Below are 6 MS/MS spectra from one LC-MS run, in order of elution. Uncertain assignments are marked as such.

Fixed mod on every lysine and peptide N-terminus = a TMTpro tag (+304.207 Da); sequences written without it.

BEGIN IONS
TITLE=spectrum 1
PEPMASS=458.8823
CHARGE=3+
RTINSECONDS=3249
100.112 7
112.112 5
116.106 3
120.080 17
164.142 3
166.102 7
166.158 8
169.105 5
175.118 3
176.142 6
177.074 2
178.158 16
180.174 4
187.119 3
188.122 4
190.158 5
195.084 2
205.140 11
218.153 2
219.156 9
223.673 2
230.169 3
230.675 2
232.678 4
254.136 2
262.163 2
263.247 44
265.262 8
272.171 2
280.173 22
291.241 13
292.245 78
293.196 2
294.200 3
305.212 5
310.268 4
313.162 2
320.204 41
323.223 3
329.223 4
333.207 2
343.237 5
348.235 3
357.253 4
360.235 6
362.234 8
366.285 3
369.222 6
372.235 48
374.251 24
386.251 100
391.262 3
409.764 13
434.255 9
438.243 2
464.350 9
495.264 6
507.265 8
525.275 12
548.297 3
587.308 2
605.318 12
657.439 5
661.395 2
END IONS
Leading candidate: ENGFSS[+79.9663]PPR
Confidence: toss-up
Lower-ranked matches: ENGFS[+79.9663]SPPR (long shot)
Assignments for the first candidate: 120.080 immonium F | 605.318 b3 | 525.275 y5-H3PO4 | 434.255 b1 | 369.222 y3 | 305.212 intact tag | 548.297 b2 | 175.118 y1 | 438.243 y4-H3PO4 | 272.171 y2 | 587.308 b3-H2O

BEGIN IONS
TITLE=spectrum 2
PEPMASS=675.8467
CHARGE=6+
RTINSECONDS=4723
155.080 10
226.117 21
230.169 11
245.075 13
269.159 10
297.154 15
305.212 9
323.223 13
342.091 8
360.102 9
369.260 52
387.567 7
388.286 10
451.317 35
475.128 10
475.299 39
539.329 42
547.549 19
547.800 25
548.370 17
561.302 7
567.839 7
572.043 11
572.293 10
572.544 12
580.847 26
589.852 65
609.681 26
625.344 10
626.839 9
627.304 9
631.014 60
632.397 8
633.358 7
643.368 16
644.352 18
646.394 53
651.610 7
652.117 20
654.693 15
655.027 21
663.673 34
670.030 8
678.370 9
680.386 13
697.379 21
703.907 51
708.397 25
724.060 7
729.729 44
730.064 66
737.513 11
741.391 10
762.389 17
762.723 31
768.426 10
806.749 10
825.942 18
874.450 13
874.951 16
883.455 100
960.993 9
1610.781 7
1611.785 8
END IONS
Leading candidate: KPDQTLDEDDPGAAPLKGS[+79.9663]GTHM[+15.9949]NDK
Confidence: toss-up
Lower-ranked matches: KPDQTLDEDDPGAAPLKGSGT[+79.9663]HM[+15.9949]NDK (long shot)
Assignments for the first candidate: 883.455 b10²⁺ | 589.852 b5²⁺ | 646.394 b6²⁺ | 369.260 b1²⁺ | 703.907 b7²⁺ | 539.329 b4²⁺ | 475.299 b3²⁺ | 451.317 y1 | 663.673 y12³⁺ | 762.723 y16³⁺+i | 580.847 b5-H2O²⁺ | 226.117 PGA internal | 825.942 b9²⁺ | 762.389 y16³⁺ | 874.951 b10-H2O²⁺+i | 297.154 PGAA internal | 245.075 DE internal | 874.450 b10-H2O²⁺ | 680.386 y3 | 737.513 b1 | 475.128 DEDD internal | 155.080 PG internal | 768.426 b8²⁺ | 305.212 intact tag | 360.102 DED internal | 342.091 DED-H2O internal

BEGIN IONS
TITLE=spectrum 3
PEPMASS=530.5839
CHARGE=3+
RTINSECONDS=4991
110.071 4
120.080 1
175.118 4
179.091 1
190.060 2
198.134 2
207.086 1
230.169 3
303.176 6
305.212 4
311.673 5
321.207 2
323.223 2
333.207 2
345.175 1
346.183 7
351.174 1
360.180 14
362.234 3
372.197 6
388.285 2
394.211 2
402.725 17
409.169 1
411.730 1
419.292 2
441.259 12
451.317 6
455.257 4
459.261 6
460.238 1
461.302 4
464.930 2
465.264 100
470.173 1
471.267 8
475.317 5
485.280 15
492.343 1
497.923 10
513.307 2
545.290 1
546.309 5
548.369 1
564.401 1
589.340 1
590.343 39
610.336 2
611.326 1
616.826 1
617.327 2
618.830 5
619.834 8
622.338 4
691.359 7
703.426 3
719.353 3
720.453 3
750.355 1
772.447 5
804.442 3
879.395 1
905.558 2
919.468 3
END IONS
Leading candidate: GLDIS[+79.9663]HIS[+79.9663]QR
Confidence: near certain
PTMs: phosphorylation on S5 and phosphorylation on S8
Elemental formula: C55[13C]7H107N17[15N]2O25P2
Assignments: 590.343 b3 | 485.280 y4-H3PO4 | 497.923 prec-H3PO4³⁺ | 372.197 y3-H3PO4 | 303.176 y2 | 772.447 b5-H3PO4 | 311.673 y5-H3PO4²⁺ | 475.317 b2 | 110.071 immonium H | 175.118 y1 | 455.257 b6-H3PO4²⁺ | 305.212 intact tag | 622.338 y5-H3PO4 | 362.234 b1 | 703.426 b4 | 470.173 y3

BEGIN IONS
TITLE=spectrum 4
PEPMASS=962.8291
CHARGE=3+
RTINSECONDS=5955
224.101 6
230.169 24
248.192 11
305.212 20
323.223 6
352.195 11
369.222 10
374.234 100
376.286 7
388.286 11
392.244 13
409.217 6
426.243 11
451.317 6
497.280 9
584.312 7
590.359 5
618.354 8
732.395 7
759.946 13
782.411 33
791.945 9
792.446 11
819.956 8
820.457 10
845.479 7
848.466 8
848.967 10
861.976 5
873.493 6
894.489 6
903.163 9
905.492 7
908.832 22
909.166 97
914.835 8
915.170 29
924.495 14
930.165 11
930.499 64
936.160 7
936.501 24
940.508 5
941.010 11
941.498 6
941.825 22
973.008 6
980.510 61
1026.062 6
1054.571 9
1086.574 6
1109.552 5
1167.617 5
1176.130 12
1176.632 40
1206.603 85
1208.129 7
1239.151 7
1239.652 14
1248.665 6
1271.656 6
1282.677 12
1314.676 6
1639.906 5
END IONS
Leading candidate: S[+79.9663]PFGGLGTM[+15.9949]KPEPTPTSAGPPR
Confidence: very likely
PTMs: phosphorylation on S1 and oxidation on M9
Elemental formula: C112[13C]14H203N28[15N]4O40PS
Assignments: 1206.603 y12 | 980.510 y10 | 782.411 y8 | 305.212 intact tag | 1176.130 y21-CH4SO²⁺ | 930.165 prec-H3PO4³⁺ | 426.243 y4 | 352.195 y3-NH3 | 792.446 b10-H3PO4²⁺+i | 820.457 y13²⁺+i | 369.222 y3 | 497.280 y5 | 791.945 b10-H3PO4²⁺ | 618.354 b3-H3PO4 | 819.956 y13²⁺ | 845.479 b6-H3PO4 | 732.395 b5-H3PO4 | 584.312 y6 | 1208.129 y21²⁺ | 409.217 y4-NH3 | 1109.552 y11

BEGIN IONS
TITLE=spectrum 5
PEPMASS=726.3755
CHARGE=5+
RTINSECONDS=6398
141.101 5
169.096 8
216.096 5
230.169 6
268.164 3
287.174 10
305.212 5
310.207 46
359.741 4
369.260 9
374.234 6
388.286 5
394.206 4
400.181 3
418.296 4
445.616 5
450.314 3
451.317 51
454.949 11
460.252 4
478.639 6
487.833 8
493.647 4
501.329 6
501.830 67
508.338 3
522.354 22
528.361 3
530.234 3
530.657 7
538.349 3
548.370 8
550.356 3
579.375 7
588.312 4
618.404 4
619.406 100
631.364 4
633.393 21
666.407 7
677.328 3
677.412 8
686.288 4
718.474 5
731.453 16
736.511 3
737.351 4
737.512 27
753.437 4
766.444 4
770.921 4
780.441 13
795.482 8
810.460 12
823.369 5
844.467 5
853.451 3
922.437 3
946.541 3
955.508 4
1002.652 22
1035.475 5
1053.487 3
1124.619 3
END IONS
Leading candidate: KPPAPPS[+79.9663]PVQSQSPSTNWS[+79.9663]PAVPAK
Confidence: likely
Lower-ranked matches: KPPAPPS[+79.9663]PVQSQSPS[+79.9663]TNWSPAVPAK (long shot)
Assignments for the first candidate: 619.406 y3 | 501.830 b4²⁺ | 451.317 y1 | 310.207 y3²⁺ | 737.512 b1 | 522.354 y2 | 1002.652 b4 | 633.393 b7-H3PO4²⁺ | 731.453 b9-H3PO4²⁺ | 780.441 b9²⁺ | 369.260 b1²⁺ | 795.482 b10-H3PO4²⁺ | 169.096 PA internal | 844.467 b10²⁺ | 305.212 intact tag | 141.101 PA-CO internal | 718.474 y4 | 216.096 QS internal | 686.288 PPS[+79.9663]PVQ internal | 460.252 PPAPP internal | 359.741 y4²⁺ | 770.921 y12-H3PO4²⁺ | 946.541 b13-H3PO4²⁺ | 550.356 b5²⁺ | 268.164 PAV internal | 400.181 SQSP internal

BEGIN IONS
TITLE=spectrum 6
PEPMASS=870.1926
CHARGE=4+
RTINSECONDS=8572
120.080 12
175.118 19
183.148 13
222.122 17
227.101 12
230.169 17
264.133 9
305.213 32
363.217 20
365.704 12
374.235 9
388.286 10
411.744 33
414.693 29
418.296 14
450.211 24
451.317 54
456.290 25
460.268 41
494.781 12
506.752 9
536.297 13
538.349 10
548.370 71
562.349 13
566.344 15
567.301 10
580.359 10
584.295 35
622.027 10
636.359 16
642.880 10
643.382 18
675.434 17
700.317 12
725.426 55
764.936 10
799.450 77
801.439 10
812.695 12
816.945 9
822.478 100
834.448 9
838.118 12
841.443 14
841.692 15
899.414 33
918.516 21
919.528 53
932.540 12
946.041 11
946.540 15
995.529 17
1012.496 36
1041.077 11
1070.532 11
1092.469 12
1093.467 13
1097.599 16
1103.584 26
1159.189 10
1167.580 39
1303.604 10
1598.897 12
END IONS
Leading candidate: LSGINEIPRPFS[+79.9663]PPVTSNTS[+79.9663]PPPTAPLAR
Confidence: very likely
PTMs: phosphorylation on S12 and phosphorylation on S20
Elemental formula: C143[13C]7H244N38[15N]2O50P2
Assignments: 822.478 y8 | 799.450 b12-H3PO4²⁺ | 725.426 y7 | 919.528 y9 | 460.268 y9²⁺ | 411.744 y8²⁺ | 305.213 intact tag | 456.290 y4 | 918.516 b6 | 363.217 y7²⁺ | 175.118 y1 | 675.434 b4 | 946.540 b15-H3PO4²⁺+i | 418.296 b1 | 562.349 b3 | 120.080 immonium F | 494.781 y10-H3PO4²⁺ | 946.041 b15-H3PO4²⁺ | 642.880 b9²⁺ | 764.936 b11²⁺

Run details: Sample conditions: fraction: 5. The digestion used trypsin. Precursors were fragmented using HCD.